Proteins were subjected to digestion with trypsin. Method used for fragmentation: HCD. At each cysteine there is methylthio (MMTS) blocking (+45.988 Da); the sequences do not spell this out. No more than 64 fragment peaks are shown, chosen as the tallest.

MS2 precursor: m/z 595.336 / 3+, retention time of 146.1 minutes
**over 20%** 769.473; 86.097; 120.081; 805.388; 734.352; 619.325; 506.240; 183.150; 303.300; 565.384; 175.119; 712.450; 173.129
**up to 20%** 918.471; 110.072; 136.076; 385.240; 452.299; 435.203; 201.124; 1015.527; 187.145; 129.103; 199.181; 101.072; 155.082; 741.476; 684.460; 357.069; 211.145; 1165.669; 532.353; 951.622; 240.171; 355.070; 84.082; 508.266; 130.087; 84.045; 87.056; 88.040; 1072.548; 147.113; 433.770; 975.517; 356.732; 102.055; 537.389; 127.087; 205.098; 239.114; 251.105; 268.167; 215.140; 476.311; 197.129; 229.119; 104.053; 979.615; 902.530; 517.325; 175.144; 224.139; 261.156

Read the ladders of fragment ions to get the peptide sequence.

Converting the precursor at m/z 595.336 (3+) to neutral mass gives 1782.986 Da.

Beginning at water plus a proton (19.018), read the y ions from the C-terminus:
y1 175.119: +156.101 = R
y3 435.203: +260.084 = possibly E + M
y4 506.240: +71.037 = A
y5 619.325: +113.085 = L/I
y6 734.352: +115.027 = D
y7 805.388: +71.036 = A
y8 918.471: +113.083 = L/I
y9 1015.527: +97.056 = P
y10 1072.548: +57.021 = G
From the last y ion to the intact peptide (MH+): 711.45 = an unresolved gap

The b ions, taken from the N-terminus, build up from a proton (1.007):
b ion 452.299: +451.292 = an unresolved gap
b ion 565.384: +113.085 = L/I
b ion 712.450: +147.066 = F
b ion 769.473: +57.023 = G
b ion 979.615: +210.142 = possibly L/I + P
b ion 1165.669: +186.054 = possibly A + D, or E + G

Result: <451.292>LFGPLADLA<260.084>R, incomplete where a mass is shown. Each L may be isoleucine.

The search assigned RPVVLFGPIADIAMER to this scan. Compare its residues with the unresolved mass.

The gap of 451.292 is RPVV, calculated 451.291.
The gap of 260.084 is ME, calculated 260.083.
The whole peptide comes to 1782.981 Da, against 1782.986 measured.

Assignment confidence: very strong
Fragment ions:
769.473 b7
86.097 L/I immonium
120.081 F immonium
805.388 y7
734.352 y6
619.325 y5
506.240 y4
183.150 int PI-CO
565.384 b5
175.119 y1
712.450 b6
918.471 y8
385.240 b7^2
452.299 b4
435.203 y3
201.124 int DI-CO
1015.527 y9
155.082 int GP
741.476 a7
684.460 a6
211.145 int PI
1165.669 b11
951.622 a9
508.266 y9^2
84.045 E-H2O immonium
88.040 D immonium
1072.548 y10
433.770 b8^2
356.732 b6^2
102.055 E immonium
537.389 a5
127.087 int GP-CO
205.098 int FG
268.167 int GPI
197.129 int PV
229.119 int DI
104.053 M immonium
979.615 b9